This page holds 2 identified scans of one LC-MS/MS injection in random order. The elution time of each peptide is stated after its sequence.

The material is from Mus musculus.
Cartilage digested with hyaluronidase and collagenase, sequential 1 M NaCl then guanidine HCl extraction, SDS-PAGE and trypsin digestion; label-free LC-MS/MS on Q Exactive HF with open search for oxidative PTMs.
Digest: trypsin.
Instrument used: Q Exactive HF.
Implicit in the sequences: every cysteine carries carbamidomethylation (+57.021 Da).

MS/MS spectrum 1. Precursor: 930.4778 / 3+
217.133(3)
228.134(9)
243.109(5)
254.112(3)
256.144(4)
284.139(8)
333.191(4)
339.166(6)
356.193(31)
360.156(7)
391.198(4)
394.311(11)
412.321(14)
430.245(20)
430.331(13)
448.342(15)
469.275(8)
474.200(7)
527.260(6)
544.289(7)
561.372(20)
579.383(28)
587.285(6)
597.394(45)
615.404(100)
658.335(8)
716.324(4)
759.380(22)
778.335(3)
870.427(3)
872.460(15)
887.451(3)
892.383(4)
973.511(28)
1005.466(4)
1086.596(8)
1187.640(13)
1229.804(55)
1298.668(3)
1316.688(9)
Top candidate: LNQLPSSFPFDNLETLTLTNNPWK (99%)
Assignments: b3 at 356.19, y8 at 973.51, y6 at 759.38, y3 at 430.25, y7 at 872.46, y10 at 1187.64, y11 at 1316.69, b2 at 228.13, b4 at 469.28, y9 at 1086.60, y5 at 658.34, PFDN internal at 474.20, y4 at 544.29, PFD internal at 360.16, b3-17 at 339.17, PFDNL internal at 587.29, y4-17 at 527.26, y2 at 333.19, PFDNLE internal at 716.32, b8 at 887.45, b8-17 at 870.43, y11-18 at 1298.67
RT (min): 65.4

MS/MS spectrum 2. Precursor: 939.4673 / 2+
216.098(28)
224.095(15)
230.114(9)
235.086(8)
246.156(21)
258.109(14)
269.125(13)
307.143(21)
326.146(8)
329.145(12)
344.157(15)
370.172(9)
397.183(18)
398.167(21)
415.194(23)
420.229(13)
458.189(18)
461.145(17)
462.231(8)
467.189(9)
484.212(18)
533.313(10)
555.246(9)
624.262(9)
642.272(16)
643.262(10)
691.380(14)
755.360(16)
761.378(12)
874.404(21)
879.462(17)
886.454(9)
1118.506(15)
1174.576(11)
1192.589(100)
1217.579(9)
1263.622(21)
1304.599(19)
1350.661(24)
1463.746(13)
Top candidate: NTAGAISAPSESTGTIICK (99%)
Assignments: y11 at 1192.59, b2 at 216.10, y13 at 1350.66, b5 at 415.19, y2 at 307.14, y12 at 1263.62, b5-17 at 398.17, b5-18 at 397.18, y8 at 879.46, b4 at 344.16, y6 at 691.38, y14 at 1463.75, y3 at 420.23, b3-18 at 269.13, y11-18 at 1174.58, y4 at 533.31, TAG internal at 230.11, b4-18 at 326.15
RT (min): 30.0